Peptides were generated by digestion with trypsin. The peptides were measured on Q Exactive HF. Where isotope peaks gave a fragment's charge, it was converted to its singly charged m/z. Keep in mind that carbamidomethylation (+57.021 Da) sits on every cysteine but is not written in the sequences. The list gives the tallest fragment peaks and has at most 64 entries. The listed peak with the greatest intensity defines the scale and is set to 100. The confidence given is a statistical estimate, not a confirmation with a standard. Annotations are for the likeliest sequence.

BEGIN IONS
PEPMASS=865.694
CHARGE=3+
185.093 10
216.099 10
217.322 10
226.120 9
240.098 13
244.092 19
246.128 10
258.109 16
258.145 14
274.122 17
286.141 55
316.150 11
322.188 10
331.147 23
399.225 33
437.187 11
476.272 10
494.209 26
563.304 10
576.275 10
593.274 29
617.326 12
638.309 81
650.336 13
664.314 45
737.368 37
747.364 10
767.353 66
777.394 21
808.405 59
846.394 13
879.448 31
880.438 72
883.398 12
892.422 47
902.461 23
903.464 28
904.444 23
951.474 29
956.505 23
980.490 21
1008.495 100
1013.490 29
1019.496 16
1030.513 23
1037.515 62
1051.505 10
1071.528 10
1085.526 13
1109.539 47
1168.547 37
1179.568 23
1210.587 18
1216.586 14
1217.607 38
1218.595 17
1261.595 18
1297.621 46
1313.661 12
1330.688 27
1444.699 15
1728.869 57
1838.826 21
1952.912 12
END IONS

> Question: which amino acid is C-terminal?
R = arginine.

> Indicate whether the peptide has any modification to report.
The answer is no.

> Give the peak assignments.
ion	m/z
y2	322.188
y5	638.309
y6	767.353
y7	880.438
y8	951.474
y9	1008.495
y10	1109.539
y11	1210.587
y12	1297.621
y13	1444.699
b2	244.092
a2	216.099

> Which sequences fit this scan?
DQGECGSCWAFSTTGALEGQMFR
Estimated confidence: almost certain, 99%
Close rivals: none close